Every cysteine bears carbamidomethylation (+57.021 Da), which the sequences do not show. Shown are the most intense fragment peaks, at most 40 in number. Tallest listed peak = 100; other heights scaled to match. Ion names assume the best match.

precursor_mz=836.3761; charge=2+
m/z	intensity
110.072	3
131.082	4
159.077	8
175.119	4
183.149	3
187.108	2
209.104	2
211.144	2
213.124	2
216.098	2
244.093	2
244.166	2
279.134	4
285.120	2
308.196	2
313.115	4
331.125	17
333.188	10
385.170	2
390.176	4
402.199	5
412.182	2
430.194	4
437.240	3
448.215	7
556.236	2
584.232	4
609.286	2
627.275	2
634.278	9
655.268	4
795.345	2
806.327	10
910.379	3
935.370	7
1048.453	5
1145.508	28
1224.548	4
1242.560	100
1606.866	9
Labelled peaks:
y_1+	175.12
y_3+	333.19
y_4+	448.22
y_6+	634.28
y_8+	806.33
y_9+	935.37
y_10+	1048.45
y_11+	1145.51
y_12+	1242.56
b_2+	159.08
b_3+	216.10
b_4+	331.13
b_5+	430.19
b_13+	1224.55
b_4-H2O+	313.12
b_5-H2O+	412.18
a_2+	131.08
a_5+	402.20
PL-CO internal	183.15
PL internal	211.14
AGD internal	244.09
PPL internal	308.20
PPLE internal	437.24
PPLEGD internal	609.29
Best match: SAGDVPPLEGDADDASR
Confidence in the match: near certain
Close rivals: none
Modifications: none
Elemental formula: C67H106N20O30
Matched intensity: 83%
Bonds covered: 12 of 16
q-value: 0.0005
Cleavage: one end was not made by the enzyme
Order not shown by the fragments: S1-A2, G10-D11, A12-D13, A15-S16

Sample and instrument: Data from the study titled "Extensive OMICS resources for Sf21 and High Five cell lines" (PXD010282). The study's record names Spodoptera frugiperda and Trichoplusia ni. Conditions of this sample: strain: Sf21; material: cells; extract: tryptic peptides, high pH reversed-phase prefractionated; method: MaxQuant Andromeda peak list, HCD FTMS. Enzyme: trypsin. Charge deconvolution was applied to those fragments whose charge was readable.